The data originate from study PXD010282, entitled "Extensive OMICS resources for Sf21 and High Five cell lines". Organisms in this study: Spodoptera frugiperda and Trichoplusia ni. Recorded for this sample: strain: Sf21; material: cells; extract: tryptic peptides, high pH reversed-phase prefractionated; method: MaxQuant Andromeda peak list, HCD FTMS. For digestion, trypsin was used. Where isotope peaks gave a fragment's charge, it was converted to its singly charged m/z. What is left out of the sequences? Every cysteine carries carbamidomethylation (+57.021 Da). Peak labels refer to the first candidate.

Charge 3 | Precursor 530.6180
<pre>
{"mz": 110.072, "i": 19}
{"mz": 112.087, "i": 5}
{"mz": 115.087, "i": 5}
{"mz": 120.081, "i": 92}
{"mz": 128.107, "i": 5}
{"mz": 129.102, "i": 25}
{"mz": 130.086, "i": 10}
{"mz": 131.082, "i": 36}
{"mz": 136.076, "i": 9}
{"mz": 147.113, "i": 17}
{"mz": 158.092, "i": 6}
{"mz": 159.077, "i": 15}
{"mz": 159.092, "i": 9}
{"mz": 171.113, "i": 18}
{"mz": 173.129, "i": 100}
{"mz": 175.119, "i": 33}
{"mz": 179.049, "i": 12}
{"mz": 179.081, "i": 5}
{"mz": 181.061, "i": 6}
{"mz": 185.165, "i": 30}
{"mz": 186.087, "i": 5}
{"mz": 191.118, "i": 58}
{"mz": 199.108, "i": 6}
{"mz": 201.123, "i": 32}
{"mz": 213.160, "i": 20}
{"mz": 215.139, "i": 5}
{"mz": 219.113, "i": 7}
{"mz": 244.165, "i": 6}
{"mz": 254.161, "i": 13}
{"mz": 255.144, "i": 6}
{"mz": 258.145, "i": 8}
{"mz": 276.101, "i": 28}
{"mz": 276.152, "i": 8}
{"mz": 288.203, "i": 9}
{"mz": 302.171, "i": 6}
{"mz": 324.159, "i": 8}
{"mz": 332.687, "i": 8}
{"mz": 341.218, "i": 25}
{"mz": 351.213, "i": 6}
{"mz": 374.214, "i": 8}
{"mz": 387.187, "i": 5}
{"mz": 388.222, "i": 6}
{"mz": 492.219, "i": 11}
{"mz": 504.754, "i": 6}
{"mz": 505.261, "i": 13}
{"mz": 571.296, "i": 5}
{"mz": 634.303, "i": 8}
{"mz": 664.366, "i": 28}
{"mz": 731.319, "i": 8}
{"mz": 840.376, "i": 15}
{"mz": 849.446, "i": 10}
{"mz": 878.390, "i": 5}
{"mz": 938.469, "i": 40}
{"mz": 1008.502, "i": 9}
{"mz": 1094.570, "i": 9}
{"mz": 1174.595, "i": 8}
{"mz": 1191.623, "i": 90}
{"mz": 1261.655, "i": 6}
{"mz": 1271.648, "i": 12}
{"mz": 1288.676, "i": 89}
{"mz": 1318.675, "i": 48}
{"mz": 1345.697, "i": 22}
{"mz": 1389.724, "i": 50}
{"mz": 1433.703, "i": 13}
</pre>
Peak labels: immonium R-NH3 (112.087); y1-NH3 (158.092); a2 (173.129); y1 (175.119); b2 (201.123); b3 (302.171); PPR internal (351.213); y3 (374.214); y9 (938.469); y10 (1094.570); y11-NH3 (1174.595); y11 (1191.623); y12-NH3 (1271.648); y12 (1288.676); y13 (1389.724)
Match: SITPPRPPGPSEAQR - confident, 99%
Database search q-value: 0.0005
Cleavage: one end was not made by the enzyme